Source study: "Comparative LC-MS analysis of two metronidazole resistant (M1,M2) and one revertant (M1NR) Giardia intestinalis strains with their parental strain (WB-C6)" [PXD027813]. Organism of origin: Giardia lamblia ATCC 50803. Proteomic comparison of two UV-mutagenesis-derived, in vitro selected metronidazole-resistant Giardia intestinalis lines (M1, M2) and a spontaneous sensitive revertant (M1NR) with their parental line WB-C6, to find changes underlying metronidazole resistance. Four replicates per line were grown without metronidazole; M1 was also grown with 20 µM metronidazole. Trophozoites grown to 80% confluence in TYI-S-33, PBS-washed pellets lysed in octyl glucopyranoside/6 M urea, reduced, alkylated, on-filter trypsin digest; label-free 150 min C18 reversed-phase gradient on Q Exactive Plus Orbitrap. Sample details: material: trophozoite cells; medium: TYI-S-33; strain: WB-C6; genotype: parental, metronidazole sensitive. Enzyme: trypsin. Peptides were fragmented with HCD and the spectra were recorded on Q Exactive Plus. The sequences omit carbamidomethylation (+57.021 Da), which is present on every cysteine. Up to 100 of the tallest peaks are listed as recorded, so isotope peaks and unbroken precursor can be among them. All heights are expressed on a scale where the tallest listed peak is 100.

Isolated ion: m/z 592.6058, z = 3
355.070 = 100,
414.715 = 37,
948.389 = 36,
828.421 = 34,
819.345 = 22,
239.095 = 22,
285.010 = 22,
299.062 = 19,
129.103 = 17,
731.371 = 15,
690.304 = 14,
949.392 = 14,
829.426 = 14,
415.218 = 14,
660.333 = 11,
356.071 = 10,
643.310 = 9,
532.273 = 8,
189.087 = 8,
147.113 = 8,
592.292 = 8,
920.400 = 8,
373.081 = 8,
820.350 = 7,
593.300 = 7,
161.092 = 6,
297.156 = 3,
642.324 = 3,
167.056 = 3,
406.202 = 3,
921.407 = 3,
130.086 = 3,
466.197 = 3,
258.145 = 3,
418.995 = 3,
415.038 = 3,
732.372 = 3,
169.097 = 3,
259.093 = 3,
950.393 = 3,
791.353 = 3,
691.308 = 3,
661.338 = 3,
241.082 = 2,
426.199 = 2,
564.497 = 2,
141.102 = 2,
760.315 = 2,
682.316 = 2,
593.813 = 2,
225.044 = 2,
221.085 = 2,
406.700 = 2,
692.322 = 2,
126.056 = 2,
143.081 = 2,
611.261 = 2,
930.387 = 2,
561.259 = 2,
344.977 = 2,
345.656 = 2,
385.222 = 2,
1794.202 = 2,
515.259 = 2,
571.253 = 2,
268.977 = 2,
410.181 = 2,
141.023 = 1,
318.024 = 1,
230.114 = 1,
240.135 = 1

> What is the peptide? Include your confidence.
STDRTEEEPAQEQQK [0.99]

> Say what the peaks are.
{"147.113": "y1", "532.273": "y4", "660.333": "y5", "731.371": "y6", "828.421": "y7", "414.715": "y7^2", "189.087": "b2", "561.259": "b5", "690.304": "b6", "345.656": "b6^2", "819.345": "b7", "410.181": "b7^2", "948.389": "b8", "129.103": "y1-H2O", "130.086": "y1-NH3", "258.145": "y2-NH3", "385.222": "y3-H2O", "642.324": "y5-H2O", "643.310": "y5-NH3", "406.202": "y7-NH3^2", "930.387": "b8-H2O", "161.092": "a2", "791.353": "a7", "920.400": "a8", "141.102": "int. PA-CO", "169.097": "int. PA", "241.082": "int. EE-H2O", "259.093": "int. EE", "297.156": "int. PAQ", "426.199": "int. EPAQ", "682.316": "int. PAQEQQ", "415.218": "y7^2 M+1", "661.338": "y5 M+1", "691.308": "b6 M+1", "732.372": "y6 M+1", "820.350": "b7 M+1", "829.426": "y7 M+1", "921.407": "a8 M+1", "949.392": "b8 M+1", "950.393": "b8 M+2"}

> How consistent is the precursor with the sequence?
The m/z calculates to 592.6063, so the error is -0.8 ppm.

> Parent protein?
Uncharacterized protein (GL50803_0014950, A8BDG9, Giardia intestinalis), residues 693 to 707.

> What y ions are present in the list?
y1, y4, y5, y6 and y7.

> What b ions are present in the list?
b2, b5, b6, b7 and b8.